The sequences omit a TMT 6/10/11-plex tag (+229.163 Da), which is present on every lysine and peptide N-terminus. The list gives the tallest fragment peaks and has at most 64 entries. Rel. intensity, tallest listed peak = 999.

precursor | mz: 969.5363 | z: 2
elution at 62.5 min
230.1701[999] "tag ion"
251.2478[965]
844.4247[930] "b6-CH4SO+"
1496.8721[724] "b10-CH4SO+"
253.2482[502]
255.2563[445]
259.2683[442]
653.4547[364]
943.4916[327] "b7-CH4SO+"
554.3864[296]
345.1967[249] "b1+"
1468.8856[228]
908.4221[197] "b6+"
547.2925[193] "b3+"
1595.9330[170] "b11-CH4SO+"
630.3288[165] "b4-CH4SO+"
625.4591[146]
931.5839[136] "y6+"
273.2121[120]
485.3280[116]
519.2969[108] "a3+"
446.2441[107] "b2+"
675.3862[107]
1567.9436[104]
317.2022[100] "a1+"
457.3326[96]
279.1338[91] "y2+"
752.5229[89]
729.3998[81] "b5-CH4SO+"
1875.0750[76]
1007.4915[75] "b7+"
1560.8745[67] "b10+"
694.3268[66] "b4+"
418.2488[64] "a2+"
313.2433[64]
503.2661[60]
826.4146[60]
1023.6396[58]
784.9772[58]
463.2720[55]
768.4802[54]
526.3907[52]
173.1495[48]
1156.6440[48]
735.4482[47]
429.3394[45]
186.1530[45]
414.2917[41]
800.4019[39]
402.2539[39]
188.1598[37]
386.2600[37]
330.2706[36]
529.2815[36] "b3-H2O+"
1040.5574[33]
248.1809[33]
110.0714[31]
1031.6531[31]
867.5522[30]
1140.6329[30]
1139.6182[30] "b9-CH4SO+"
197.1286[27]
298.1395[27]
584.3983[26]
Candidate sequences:
1. DTTM[+15.9949]VDVPVKVPY (fairly high)
Modified residues: oxidation on M4
Precursor error: -0.3 ppm
Bond coverage: 8 of 12
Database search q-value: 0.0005
Organism: Pisum sativum
Measured neutral mass: 1937.058 Da
Cleavage: one end was not made by the enzyme
Order not shown by the fragments: V5-D6, P8-K10, P12-Y13

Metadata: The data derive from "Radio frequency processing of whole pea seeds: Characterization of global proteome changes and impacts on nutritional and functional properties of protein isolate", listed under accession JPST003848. The sample was sourced from Lathyrus oleraceus subsp. oleraceus. The sample: material: seed protein isolate. The enzyme used for digestion was trypsin. Analysis was carried out on Q Exactive.